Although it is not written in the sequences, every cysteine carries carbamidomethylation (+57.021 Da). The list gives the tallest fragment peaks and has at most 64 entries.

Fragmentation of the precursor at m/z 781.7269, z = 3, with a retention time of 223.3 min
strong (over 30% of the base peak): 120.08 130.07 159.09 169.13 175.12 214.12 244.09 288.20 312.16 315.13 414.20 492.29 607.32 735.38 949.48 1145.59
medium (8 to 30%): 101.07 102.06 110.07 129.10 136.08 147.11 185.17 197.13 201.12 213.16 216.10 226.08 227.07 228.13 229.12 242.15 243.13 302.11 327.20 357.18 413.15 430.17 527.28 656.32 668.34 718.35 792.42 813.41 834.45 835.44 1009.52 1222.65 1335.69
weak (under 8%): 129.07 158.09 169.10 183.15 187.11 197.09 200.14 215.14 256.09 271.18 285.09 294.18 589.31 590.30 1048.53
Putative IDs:
- NEAVLEWDQLPVDVQN[Deamidated]GFIR, 0.99
Mods: deamidation on N16; Chemical formula: C105H159N27O34; Theoretical neutral mass: 2342.1543 Da; Error: +2.0 ppm; Share of listed intensity explained: 74%; Bonds covered: 13 of 19; Measured neutral mass: 2342.159 Da
Peaks accounted for:
ion	m/z
immonium Q	101.07
immonium E	102.06
immonium F	120.08
y1-17	158.09
immonium W	159.09
internal PV-28	169.13
y1	175.12
internal VL-28	185.17
internal PV	197.13
internal VQ-28	200.14
internal VL	213.16
internal LE-28	215.14
a2	216.10
b2-18	226.08
b2-17	227.07
internal VQ	228.13
internal QL	242.15
internal LE	243.13
b2	244.09
y2-17	271.18
y2	288.20
internal WD	302.11
internal PVD	312.16
b3	315.13
internal DQL	357.18
b4	414.20
internal WDQ	430.17
y4	492.29
b5	527.28
y5-17	590.30
y5	607.32
b6	656.32
y6-17	718.35
y6	735.38
y7	834.45
y8	949.48
y10	1145.59

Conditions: Derived from Homo sapiens. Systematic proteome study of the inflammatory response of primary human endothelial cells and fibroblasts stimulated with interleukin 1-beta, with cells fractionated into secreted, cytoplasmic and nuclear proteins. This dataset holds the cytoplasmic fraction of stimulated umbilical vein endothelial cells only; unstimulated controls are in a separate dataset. Recorded for this sample: strain: HUVEC (primary human umbilical vein endothelial cells); material: endothelial cells; treatment: interleukin 1-beta; extract: cytoplasmic fraction; method: Q Exactive, data-dependent acquisition, label-free. For digestion, trypsin was used. The spectra were recorded with HCD fragmentation.